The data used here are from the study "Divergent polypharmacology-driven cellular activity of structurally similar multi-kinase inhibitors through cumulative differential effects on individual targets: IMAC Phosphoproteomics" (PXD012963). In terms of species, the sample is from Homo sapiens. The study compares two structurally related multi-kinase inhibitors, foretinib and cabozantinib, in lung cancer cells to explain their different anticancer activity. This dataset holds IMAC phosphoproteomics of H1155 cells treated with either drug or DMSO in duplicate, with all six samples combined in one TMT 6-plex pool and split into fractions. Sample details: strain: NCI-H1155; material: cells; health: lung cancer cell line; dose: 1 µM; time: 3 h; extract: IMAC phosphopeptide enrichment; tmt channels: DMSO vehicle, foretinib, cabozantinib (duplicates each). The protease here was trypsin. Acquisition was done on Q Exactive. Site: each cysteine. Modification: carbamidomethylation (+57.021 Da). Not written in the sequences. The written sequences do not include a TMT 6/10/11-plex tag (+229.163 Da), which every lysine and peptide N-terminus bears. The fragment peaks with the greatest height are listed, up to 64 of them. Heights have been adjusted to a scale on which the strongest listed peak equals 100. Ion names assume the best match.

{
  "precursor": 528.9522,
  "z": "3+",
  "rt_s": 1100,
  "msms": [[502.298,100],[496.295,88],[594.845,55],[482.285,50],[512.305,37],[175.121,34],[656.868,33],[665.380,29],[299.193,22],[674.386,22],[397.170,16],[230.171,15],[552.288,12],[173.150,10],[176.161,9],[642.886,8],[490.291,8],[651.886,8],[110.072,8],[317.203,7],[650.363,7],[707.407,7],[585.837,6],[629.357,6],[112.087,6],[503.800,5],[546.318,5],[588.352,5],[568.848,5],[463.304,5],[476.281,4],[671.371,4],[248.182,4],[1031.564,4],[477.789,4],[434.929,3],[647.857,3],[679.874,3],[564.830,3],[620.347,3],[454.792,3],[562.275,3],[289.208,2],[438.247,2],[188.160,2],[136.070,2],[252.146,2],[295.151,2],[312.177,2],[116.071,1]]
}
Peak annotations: y1 (175.121), y2 (312.177), y4 (482.285), y6++ (477.789), y7++ (546.318), y8++ (594.845), b1 (397.170), b5++ (552.288), y2-NH3 (295.151), y8-H2O++ (585.837), b7-H3PO4++ (588.352), parent-H3PO4+++ (496.295), PHKD internal (707.407), Imm-H (110.072), Imm-R-NH3 (112.087), intact tag (230.171)
Call: S[Phospho]PHKDLGHR
Conf.: almost certain
Monoisotopic mass: 1583.8339 Da
Precursor mass error: +0.5 ppm
Bond coverage: 6 of 8
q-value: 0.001
Source protein: UBX domain-containing protein 7 (UBXN7, O94888)